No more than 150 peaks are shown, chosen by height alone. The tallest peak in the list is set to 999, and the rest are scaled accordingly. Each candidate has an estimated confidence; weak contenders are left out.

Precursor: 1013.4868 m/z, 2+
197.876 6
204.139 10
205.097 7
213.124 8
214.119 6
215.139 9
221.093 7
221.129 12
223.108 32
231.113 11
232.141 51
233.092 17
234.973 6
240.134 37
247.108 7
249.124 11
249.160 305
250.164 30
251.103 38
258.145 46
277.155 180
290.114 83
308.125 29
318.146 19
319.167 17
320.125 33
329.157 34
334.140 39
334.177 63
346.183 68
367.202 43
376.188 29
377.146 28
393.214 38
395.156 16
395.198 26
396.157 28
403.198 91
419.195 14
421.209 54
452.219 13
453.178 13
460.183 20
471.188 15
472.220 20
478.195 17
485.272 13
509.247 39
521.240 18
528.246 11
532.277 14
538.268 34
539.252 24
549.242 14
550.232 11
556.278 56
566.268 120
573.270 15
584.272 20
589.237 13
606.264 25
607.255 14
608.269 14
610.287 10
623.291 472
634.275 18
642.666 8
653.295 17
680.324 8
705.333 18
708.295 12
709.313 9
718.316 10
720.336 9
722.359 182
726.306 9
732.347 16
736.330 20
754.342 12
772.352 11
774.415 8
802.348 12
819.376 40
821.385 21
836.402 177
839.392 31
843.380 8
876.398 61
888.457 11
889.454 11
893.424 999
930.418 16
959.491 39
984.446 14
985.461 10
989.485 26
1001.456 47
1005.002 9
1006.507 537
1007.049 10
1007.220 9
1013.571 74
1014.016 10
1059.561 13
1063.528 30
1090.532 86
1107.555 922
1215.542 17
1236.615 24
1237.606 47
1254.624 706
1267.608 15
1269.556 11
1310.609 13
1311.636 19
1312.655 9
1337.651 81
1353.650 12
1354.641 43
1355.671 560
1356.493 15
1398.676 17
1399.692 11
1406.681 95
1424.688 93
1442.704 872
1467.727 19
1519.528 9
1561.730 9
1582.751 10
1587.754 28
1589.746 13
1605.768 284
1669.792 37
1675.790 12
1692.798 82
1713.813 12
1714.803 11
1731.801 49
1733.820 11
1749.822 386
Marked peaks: 232.141 y2 +GR; 346.183 y3 +N; 509.247 y4 +Y; 566.268 y5 +G; 623.291 y6 +G; 722.359 y7 +V; 836.402 y8 +N; 893.424 y9 +G; 1006.507 y10 +L; 1107.555 y11 +T; 1254.624 y12 +F; 1355.671 y13 +T; 1442.704 y14 +S; 1605.768 y15 +Y; 1692.798 y16 +S; 1749.822 y17 +G; 277.155 b2 +YL; 334.177 b3 +G; 421.209 b4 +S; 584.272 b5 +Y; 772.352 b7 +ST; 329.157 y3-NH3; 549.242 y5-NH3; 606.264 y6-NH3; 705.333 y7-NH3; 819.376 y8-NH3; 876.398 y9-NH3; 989.485 y10-NH3; 1090.532 y11-NH3; 1236.615 y12-H2O; 1237.606 y12-NH3; 1337.651 y13-H2O; 1424.688 y14-H2O; 1587.754 y15-H2O; 1731.801 y17-H2O; 403.198 b4-H2O; 653.295 b6-H2O; 754.342 b7-H2O; 249.160 a2; 393.214 a4; 556.278 a5; 214.119 internal-NV; 215.139 internal-TL; 221.093 internal-GY; 221.129 internal-TF-CO; 223.108 internal-SY-CO; 231.113 internal-TF-H2O; 233.092 internal-SY-H2O; 240.134 internal-LGS-H2O; 249.124 internal-TF; 251.103 internal-SY; 258.145 internal-LGS; 290.114 internal-GSY-H2O; 308.125 internal-GSY; 395.156 internal-GSYS; 250.164 a2 13C
Best candidate: YLGSYSTFTLGNVGGYNGR (prob. 99%)
Mods: none; Precursor mass error: -0.1 ppm; Share of listed intensity explained: 84%; Bond coverage: 16 of 18; Protein match: Urea amidolyase (DUR1,2, P32528); Residues: 1203-1221

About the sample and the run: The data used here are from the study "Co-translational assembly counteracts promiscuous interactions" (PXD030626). Origin (species): Saccharomyces cerevisiae. Sample conditions: material: affinity pull-down eluate. enzyme=trypsin. Acquired on Orbitrap Fusion Lumos. Fragment m/z values are singly charged equivalents where a charge could be assigned, and as recorded otherwise.